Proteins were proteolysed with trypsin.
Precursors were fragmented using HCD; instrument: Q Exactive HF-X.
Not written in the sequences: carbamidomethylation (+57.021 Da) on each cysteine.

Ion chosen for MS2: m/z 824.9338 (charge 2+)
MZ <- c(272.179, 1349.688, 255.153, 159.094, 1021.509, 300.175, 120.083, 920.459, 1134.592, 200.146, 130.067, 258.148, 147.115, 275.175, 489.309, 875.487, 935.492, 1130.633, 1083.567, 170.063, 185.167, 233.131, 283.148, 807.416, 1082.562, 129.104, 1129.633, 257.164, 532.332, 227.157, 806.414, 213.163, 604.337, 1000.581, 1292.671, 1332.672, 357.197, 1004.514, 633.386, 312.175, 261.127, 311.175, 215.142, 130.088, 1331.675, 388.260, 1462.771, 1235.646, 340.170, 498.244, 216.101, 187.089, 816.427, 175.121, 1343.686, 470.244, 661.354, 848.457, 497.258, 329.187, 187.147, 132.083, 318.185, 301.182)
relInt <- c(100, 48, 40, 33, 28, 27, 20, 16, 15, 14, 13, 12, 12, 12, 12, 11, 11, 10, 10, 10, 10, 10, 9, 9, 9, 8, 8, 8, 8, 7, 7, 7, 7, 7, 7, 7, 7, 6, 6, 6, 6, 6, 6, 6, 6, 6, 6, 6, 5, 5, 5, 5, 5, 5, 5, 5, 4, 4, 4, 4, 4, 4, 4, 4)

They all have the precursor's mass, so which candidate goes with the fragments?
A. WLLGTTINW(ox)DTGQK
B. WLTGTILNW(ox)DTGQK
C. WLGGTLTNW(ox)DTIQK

Selected: C, WLGGTLTNW(ox)DTIQK. b and y ions matched to peaks: 5 for A, 5 for B and 15 for C.

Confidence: probable
Peak annotations: 272.179 = a2 | 1349.688 = y12 | 159.094 = Imm-W | 1021.509 = y8 | 300.175 = b2 | 920.459 = y7 | 1134.592 = y9 | 258.148 = y2-17 | 147.115 = y1 | 275.175 = y2 | 489.309 = y4 | 129.104 = y1-18 | 257.164 = y2-18 | 806.414 = y6 | 604.337 = y5 | 1292.671 = y11 | 1332.672 = y12-17 | 357.197 = b3 | 311.175 = LTN-18 internal | 215.142 = TL internal | 130.088 = y1-17 | 1331.675 = y12-18 | 388.260 = y3 | 1462.771 = y13 | 1235.646 = y10 | 216.101 = TN internal | 497.258 = b5-18 | 329.187 = LTN internal | 187.147 = TL-28 internal